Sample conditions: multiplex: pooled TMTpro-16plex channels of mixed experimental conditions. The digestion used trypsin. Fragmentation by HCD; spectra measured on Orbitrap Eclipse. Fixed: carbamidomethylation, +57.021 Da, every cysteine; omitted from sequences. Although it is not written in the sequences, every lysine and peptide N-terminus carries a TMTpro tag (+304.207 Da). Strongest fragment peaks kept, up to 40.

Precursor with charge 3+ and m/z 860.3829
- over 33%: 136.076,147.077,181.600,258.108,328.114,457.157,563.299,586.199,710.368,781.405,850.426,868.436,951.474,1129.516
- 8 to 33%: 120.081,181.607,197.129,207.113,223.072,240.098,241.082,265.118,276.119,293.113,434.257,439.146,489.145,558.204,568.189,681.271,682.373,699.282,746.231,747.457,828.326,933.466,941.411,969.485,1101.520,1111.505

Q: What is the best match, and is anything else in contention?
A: EEFASTCPDDEEIELAYEQ (prob. 99%)

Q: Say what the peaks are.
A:
710.368: b3
781.405: b4
563.299: b2
586.199: int. PDDEE
1129.516: b7
868.436: b5
258.108: y2-H2O
147.077: y1
951.474: b6-H2O
457.157: int. PDDE
328.114: int. PDD
136.076: Y immonium
850.426: b5-H2O
1111.505: b7-H2O
969.485: b6
434.257: b1
120.081: F immonium
1101.520: a7
682.373: a3
699.282: int. PDDEEI
276.119: y2
293.113: int. YE
265.118: int. YE-CO
489.145: int. DDEE

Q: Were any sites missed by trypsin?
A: The peptide contains none.